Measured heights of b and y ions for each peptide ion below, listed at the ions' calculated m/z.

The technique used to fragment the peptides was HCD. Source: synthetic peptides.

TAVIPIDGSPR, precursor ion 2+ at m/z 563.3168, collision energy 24
173.09 116 b2+
175.12 2 y1+
272.16 566 b3+
359.20 3 y3+
371.20 221 y7++
385.24 179 b4+
416.23 26 y4+
427.74 91 y8++
477.27 6 y9++
482.30 7 b5+
512.79 1 y10++
531.25 18 y5+
595.38 2 b6+
644.34 17 y6+
710.41 1 b7+
741.39 999 y7+
854.46 123 b9+
854.47 123 y8+
953.54 58 y9+
1024.58 1 y10+

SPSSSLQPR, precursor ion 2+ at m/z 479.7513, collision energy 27
175.12 20 y1+
185.09 482 b2+
257.16 2 y4++
272.12 112 b3+
272.17 251 y2+
300.68 10 y5++
344.19 13 y6++
359.16 44 b4+
387.71 32 y7++
400.23 165 y3+
436.24 994 y8++
446.19 31 b5+
513.31 201 y4+
559.27 21 b6+
600.35 369 y5+
687.38 469 y6+
774.41 999 y7+
784.38 31 b8+
871.46 35 y8+

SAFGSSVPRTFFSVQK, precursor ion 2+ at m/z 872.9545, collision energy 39
147.11 661 y1+
159.08 477 b2+
275.17 312 y2+
306.14 193 b3+
363.17 176 b4+
374.24 136 y3+
450.20 53 b5+
461.27 129 y4+
537.23 60 b6+
608.34 92 y5+
889.45 95 b9+
990.50 98 b10+
1109.61 999 y9+
1137.57 277 b11+
1208.68 203 y10+
1284.64 381 b12+
1295.71 215 y11+
1371.67 475 b13+
1382.74 227 y12+
1439.76 392 y13+
1470.74 110 b14+
1586.83 172 y14+

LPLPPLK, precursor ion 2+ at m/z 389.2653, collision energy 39
147.11 136 y1+
211.14 310 b2+
227.65 53 y4++
260.20 64 y2+
332.72 21 y6++
357.25 326 y3+
421.28 20 b4+
454.30 999 y4+
518.33 9 b5+
567.39 63 y5+
664.44 21 y6+

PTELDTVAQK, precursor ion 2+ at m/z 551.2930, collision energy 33
147.11 286 y1+
199.11 609 b2+
275.17 248 y2+
328.15 365 b3+
346.21 529 y3+
445.28 130 y4+
546.32 320 y5+
556.26 220 b5+
657.31 116 b6+
661.35 476 y6+
756.38 98 b7+
774.44 619 y7+
827.41 50 b8+
903.48 920 y8+
955.47 24 b9+
1004.53 999 y9+

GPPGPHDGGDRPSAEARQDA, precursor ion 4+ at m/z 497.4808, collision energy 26
155.08 60 b2+
252.13 3 b3+
272.14 1 b6++
309.16 1 b4+
472.73 1 y9++
527.90 10 y15+++
550.78 4 y10++
560.26 37 y16+++
579.26 55 y17+++
611.61 999 y18+++
636.80 1 y12++
643.96 2 y19+++
665.31 22 y13++
722.82 14 y14++
791.35 4 y15++
839.88 3 y16++
868.39 3 y17++
944.44 2 y9+

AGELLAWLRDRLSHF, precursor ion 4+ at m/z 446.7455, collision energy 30
129.07 212 b2+
166.09 269 y1+
258.11 87 b3+
330.18 69 y5++
371.19 31 b4+
410.56 35 y9+++
434.24 142 y10+++
471.93 424 y11+++
509.62 343 y12+++
522.29 69 y8++
552.64 37 y13+++
571.65 197 y14+++
615.33 176 y9++
650.85 979 y10++
659.36 40 y5+
707.39 999 y11++
763.93 668 y12++

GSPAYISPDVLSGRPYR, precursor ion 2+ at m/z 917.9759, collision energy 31
175.12 211 y1+
242.11 110 b3+
313.15 366 b4+
435.24 322 y3+
474.27 605 y8++
476.21 561 b5+
580.31 307 y10++
589.30 221 b6+
623.83 350 y11++
648.36 59 y5+
676.33 174 b7+
680.37 139 y12++
735.39 72 y6+
761.90 239 y13++
797.42 72 y14++
845.95 999 y15++
848.47 68 y7+
888.41 83 b9+
889.47 111 y16++
947.54 559 y8+
987.48 54 b10+
1159.62 457 y10+
1246.65 530 y11+
1359.74 219 y12+
1400.72 163 b14+
1522.80 72 y13+

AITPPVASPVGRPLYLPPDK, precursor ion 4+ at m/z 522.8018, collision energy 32
147.11 387 y1+
185.13 777 b2+
228.63 73 y4++
286.18 138 b3+
359.19 152 y3+
383.23 56 b4+
456.25 999 y4+
569.33 160 y16+++
569.33 160 y5+
578.33 171 y10++
579.35 43 b6+
601.68 884 y17+++
627.86 126 y11++
676.39 78 y12++
755.42 152 y14++
804.96 90 y15++
845.48 744 y7+
853.49 494 y16++
942.53 40 y8+

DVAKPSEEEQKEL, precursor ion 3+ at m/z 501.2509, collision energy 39
132.10 772 y1+
215.10 999 b2+
261.14 98 y2+
286.14 255 b3+
389.24 760 y3+
414.23 54 b4+
496.23 81 y8++
511.29 56 b5+
517.30 229 y4+
544.76 386 y9++
598.32 40 b6+
608.81 72 y10++
646.34 140 y5+
727.36 107 b7+
775.38 102 y6+
904.43 151 y7+
991.46 180 y8+
1088.51 396 y9+

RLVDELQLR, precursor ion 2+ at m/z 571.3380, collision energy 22
175.12 127 y1+
484.28 999 b8++
484.29 999 b4+
529.35 222 y4+
613.33 209 b5+
658.39 932 y5+
726.41 45 b6+
854.47 60 b7+
967.56 134 b8+
985.57 97 y8+

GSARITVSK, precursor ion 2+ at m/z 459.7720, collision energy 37
147.11 999 y1+
234.14 245 y2+
372.20 107 b4+
485.28 50 b5+
586.33 240 b6+
685.40 102 b7+
772.43 100 b8+